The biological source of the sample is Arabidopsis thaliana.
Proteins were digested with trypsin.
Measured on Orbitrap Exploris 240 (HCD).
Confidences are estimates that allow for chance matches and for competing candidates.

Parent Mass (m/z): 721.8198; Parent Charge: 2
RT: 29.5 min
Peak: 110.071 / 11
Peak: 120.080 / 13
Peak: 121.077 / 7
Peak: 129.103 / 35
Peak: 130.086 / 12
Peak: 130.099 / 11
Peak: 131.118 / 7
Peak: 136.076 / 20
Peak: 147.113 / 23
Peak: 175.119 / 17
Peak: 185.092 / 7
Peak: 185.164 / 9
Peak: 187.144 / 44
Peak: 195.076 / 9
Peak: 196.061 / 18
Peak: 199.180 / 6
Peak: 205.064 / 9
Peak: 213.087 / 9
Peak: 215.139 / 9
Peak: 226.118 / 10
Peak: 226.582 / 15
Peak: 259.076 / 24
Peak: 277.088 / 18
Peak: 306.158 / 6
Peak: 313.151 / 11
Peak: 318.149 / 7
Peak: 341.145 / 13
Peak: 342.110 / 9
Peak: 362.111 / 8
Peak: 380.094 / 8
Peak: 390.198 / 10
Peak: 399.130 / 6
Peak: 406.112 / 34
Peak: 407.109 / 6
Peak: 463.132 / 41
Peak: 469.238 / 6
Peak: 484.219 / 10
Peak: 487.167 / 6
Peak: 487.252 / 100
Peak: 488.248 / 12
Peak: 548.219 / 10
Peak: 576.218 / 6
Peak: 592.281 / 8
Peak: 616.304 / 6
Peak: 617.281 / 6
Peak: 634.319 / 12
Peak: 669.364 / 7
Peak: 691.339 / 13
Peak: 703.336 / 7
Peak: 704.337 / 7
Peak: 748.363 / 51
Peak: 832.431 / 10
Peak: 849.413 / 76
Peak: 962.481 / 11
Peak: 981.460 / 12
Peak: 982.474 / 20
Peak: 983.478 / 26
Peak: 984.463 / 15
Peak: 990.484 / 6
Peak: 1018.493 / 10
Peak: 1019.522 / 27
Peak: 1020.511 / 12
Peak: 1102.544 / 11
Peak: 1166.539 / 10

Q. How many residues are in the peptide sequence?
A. 14 residues long.

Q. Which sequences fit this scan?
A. EM[Oxidation]M[Oxidation]GLTGGFPGGEK
ID confidence: 0.99

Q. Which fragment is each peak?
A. 147.113 = y1, 390.198 = y4, 487.252 = y5, 634.319 = y6, 691.339 = y7, 748.363 = y8, 849.413 = y9, 1019.522 = y11, 1166.539 = y12, 277.088 = b2, 129.103 = y1-H2O, 130.086 = y1-NH3, 469.238 = y5-H2O, 616.304 = y6-H2O, 213.087 = b2-CH4SO, 259.076 = b2-H2O, 406.112 = b3-H2O, 463.132 = b4-H2O, 576.218 = b5-H2O, 187.144 = internal-LT-CO, 205.064 = internal-M[Oxidation]G, 215.139 = internal-LT, 318.149 = internal-M[Oxidation]GL, 341.145 = internal-PGGE, 120.080 = Imm-F